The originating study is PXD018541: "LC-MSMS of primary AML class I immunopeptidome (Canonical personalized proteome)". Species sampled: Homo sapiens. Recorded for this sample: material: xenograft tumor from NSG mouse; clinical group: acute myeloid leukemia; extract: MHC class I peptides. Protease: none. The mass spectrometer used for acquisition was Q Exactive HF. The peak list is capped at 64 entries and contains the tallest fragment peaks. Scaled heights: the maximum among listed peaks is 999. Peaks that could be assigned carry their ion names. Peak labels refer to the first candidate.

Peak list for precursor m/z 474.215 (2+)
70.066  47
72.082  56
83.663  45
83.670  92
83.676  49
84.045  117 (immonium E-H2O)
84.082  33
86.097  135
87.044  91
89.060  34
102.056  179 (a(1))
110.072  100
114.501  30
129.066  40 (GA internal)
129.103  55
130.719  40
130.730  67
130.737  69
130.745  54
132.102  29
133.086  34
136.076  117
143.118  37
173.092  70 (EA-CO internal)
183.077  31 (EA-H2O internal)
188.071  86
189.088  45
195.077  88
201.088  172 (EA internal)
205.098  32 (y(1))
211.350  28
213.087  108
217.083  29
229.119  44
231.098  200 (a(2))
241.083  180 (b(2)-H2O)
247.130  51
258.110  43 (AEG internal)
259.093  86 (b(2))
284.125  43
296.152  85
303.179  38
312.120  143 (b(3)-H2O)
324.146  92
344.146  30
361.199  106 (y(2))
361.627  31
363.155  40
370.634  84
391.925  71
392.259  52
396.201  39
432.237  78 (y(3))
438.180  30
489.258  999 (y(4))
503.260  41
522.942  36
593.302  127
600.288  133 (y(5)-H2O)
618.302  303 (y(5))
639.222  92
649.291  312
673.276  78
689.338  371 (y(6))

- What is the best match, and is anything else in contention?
  - EEAEGARW (prob. 0.99)

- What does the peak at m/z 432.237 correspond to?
  m/z 432.237, ion y(3), the last 3 residues (ARW), charge 1+.